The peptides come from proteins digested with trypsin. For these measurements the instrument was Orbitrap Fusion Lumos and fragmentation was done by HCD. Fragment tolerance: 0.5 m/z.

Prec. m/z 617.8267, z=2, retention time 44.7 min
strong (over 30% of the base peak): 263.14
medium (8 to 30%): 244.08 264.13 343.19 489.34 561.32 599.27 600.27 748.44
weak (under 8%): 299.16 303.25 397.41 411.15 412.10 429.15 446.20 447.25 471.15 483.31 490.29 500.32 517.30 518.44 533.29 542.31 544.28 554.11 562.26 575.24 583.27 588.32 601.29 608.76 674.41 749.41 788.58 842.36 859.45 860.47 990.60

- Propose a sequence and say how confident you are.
  - NEVFAIGGAIPF (0.98)

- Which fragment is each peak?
  244.08 (b2); 263.14 (y2); 343.19 (b3); 447.25 (y4); 490.29 (b4); 533.29 (a5); 544.28 (b5-17); 561.32 (b5 or y6); 842.36 (b9-17); 859.45 (b9); 860.47 (b9+i)

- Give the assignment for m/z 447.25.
  The peak at m/z 447.25 comes from y4, that is, the last 4 residues (AIPF), charge 1+.

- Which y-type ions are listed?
  y2 and y4.

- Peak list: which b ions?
  b2, b3, b4 and b9.